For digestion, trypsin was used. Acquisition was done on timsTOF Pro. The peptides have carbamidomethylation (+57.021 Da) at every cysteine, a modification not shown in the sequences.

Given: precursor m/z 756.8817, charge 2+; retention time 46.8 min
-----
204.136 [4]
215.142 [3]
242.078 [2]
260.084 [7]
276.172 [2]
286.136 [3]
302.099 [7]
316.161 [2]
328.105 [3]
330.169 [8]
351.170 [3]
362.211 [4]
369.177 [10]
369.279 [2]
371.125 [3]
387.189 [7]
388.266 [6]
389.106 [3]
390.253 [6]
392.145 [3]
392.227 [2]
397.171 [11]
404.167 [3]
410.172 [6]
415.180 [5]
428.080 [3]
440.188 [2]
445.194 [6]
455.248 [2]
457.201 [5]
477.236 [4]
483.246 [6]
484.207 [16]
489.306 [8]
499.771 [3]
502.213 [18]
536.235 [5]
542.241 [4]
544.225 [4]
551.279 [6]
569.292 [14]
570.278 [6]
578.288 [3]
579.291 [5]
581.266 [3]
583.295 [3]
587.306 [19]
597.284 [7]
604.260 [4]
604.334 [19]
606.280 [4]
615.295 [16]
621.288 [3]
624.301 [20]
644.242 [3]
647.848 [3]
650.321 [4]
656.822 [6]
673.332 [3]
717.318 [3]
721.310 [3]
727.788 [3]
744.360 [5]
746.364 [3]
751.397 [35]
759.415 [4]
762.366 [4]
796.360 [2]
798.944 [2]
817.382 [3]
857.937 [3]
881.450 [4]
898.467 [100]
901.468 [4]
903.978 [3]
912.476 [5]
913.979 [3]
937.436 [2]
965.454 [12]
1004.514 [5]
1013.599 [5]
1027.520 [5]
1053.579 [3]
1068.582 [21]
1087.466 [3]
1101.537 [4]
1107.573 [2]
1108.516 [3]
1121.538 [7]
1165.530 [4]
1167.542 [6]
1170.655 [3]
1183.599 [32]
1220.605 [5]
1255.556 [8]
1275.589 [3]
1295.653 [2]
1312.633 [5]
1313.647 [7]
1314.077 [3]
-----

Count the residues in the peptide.
13 residues in total.

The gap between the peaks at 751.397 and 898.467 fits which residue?
Peak-to-peak difference 147.070; matches phenylalanine (F), residue mass 147.068.

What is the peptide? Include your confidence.
SLEDGIFFDTIQK
Confidence in the match: 99%

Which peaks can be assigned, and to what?
489.306 -> y4 | 604.334 -> y5 | 751.397 -> y6 | 898.467 -> y7 | 1068.582 -> y9 | 1183.599 -> y10 | 1312.633 -> y11 | 656.822 -> y11(2+) | 330.169 -> b3 | 445.194 -> b4 | 502.213 -> b5 | 615.295 -> b6 | 762.366 -> b7 | 587.306 -> y5-NH3 | 881.450 -> y7-NH3 | 583.295 -> y10-H2O(2+) | 484.207 -> b5-H2O | 597.284 -> b6-H2O | 744.360 -> b7-H2O | 1220.605 -> b11-H2O | 302.099 -> int EDG | 410.172 -> int FFD | 415.180 -> int LEDG | 477.236 -> int FDTI | 1313.647 -> y11 isotope